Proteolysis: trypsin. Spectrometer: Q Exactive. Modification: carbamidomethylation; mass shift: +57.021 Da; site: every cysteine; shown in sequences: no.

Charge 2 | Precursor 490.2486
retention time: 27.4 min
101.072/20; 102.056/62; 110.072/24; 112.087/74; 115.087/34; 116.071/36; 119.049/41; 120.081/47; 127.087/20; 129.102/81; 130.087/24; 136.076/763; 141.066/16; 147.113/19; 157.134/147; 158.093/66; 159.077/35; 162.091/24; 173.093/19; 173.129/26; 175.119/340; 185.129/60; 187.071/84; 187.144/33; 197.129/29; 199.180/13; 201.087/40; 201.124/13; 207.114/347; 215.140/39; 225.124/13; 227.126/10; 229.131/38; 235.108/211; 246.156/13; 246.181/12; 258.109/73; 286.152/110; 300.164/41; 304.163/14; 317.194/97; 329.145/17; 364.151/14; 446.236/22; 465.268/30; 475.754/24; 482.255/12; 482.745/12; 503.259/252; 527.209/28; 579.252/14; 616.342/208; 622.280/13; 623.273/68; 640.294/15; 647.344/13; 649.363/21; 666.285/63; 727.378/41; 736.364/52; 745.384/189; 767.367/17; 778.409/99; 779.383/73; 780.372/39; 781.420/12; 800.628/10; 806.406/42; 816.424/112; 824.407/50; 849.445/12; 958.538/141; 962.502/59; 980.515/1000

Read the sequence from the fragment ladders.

With m/z 490.2486 and charge 2+, the precursor has a neutral mass of 978.483 Da.

The y-ion series, read from the C-terminus, with a start of 19.018 (water plus a proton):
y1 175.119: +156.101 = R
y2 246.156: +71.037 = A
y3 317.194: +71.038 = A
y4 446.236: +129.042 = E
y5 503.259: +57.023 = G
y6 616.342: +113.083 = L/I
y7 745.384: +129.042 = E
y8 816.424: +71.040 = A
How far from the last y ion to MH+? 163.07 = Y

For the b series, read from the N-terminus and start from a proton (1.007):
b2 235.108: +234.101 = a gap that fits A + Y, or F + S, or H + P (order open)
b3 364.151: +129.043 = E

The matched peptide is YAELGEAAR, calculated mass 978.477 Da. The steps do not tell L from I, so the letters chosen there are not shown by the ladders.

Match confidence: 99%
Ion assignments:
ion	m/z
imm. E	102.056
imm. R-NH3	112.087
imm. Y	136.076
y1-NH3	158.093
internal GE-CO	159.077
internal AE-CO	173.093
y1	175.119
internal GE	187.071
internal AE	201.087
a2	207.114
y2-NH3	229.131
b2	235.108
y2	246.156
internal GEA	258.109
y3-NH3	300.164
y3	317.194
internal GEAA	329.145
b3	364.151
y4	446.236
y5	503.259
y6	616.342
y7-H2O	727.378
y7	745.384
y8	816.424